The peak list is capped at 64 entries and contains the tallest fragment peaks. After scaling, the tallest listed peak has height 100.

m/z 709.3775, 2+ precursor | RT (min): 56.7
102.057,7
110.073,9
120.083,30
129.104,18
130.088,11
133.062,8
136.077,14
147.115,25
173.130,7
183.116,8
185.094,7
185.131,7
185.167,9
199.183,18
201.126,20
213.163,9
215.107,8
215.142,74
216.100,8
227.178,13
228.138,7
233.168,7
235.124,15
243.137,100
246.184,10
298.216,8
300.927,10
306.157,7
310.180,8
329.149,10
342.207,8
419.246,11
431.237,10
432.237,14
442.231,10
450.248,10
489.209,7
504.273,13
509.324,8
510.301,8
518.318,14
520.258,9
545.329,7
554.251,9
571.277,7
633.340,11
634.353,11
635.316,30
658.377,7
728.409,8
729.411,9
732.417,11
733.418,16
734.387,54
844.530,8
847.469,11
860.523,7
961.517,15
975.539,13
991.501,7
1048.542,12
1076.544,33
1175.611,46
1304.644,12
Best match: IEVDNIVMEEVK
Probability correct: 0.99
Mass error: +16.5 ppm; Bonds covered: 10 of 11; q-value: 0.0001; Precursor neutral mass: 1416.740 Da; Order taken from the database: none
Interpreted peaks: 147.115 -> y_1 +K, 246.184 -> y_2 +V, 504.273 -> y_4 +EE, 635.316 -> y_5 +M, 734.387 -> y_6 +V, 847.469 -> y_7 +I, 961.517 -> y_8 +N, 1076.544 -> y_9 +D, 1175.611 -> y_10 +V, 1304.644 -> y_11 +E, 243.137 -> b_2 +IE, 342.207 -> b_3 +V, 571.277 -> b_5 +DN, 129.104 -> y_1-H2O, 130.088 -> y_1-NH3, 554.251 -> b_5-NH3, 215.142 -> a_2, 185.167 -> int(IV-CO), 213.163 -> int(IV), 215.107 -> int(VD), 228.138 -> int(NI), 329.149 -> int(VDN), 489.209 -> int(VMEE), 102.057 -> imm(E)

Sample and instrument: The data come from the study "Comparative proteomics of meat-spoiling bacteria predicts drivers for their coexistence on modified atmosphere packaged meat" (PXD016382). Conditions of this sample: material: bacterial cells; medium: meat simulation medium; time: exponential growth phase. Digestion protease: trypsin. For these measurements the instrument was Q Exactive HF-X and fragmentation was done by HCD.